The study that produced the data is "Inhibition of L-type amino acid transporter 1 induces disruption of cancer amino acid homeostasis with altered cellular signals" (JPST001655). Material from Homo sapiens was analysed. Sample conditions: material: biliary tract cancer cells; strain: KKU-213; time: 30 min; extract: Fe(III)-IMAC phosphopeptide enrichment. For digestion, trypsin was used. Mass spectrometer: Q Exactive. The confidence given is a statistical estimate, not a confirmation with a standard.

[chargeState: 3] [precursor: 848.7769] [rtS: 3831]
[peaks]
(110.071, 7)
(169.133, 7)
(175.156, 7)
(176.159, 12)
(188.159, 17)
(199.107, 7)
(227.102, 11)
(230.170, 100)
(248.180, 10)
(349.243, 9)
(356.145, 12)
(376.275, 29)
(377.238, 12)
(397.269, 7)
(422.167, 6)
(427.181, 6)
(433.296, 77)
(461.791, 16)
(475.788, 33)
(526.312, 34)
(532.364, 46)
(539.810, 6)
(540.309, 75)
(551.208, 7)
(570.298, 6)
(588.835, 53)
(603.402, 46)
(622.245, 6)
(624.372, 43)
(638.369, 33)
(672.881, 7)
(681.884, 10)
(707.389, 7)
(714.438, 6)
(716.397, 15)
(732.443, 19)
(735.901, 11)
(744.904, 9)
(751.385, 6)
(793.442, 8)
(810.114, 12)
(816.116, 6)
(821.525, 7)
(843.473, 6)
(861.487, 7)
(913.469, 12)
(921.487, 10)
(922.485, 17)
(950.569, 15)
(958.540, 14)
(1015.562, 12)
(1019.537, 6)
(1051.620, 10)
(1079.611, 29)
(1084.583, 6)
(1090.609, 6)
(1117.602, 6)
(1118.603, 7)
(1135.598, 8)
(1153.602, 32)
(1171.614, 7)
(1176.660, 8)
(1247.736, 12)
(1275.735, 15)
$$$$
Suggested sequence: (tmt)-FSK(tmt)EEPVSS(ph)GPEEAVGK(tmt)
Estimated confidence: 0.80
Other candidates: (tmt)-FSK(tmt)EEPVS(ph)SGPEEAVGK(tmt), 0.15
Explained peaks, taking the likeliest candidate:
- 230.17: intact tag
- 433.30: y2
- 540.31: b5++
- 588.84: b6++
- 532.36: y3
- 603.40: y4
- 475.79: b4++
- 638.37: b7++
- 376.28: y1
- 1079.61: b5
- 732.44: y5
- 950.57: b4
- 716.40: b9-H3PO4++
- 1275.74: b7
- 958.54: y7
- 1015.56: y8
- 1247.74: a7
- 377.24: b1
- 356.15: internal EEP
- 227.10: internal EP
- 1051.62: a5
- 681.88: b8++
- 349.24: a1
- 744.90: b10-H3PO4++
- 1176.66: b6
- 821.53: b3
- 861.49: y6
- 1171.61: y10-H3PO4
- 672.88: b8-H2O++
- 199.11: internal EP-CO
- 1084.58: y9-H3PO4
- 427.18: internal PEEA
- 816.12: precursor-H3PO4+++
- 714.44: y5-H2O
- 843.47: y6-H2O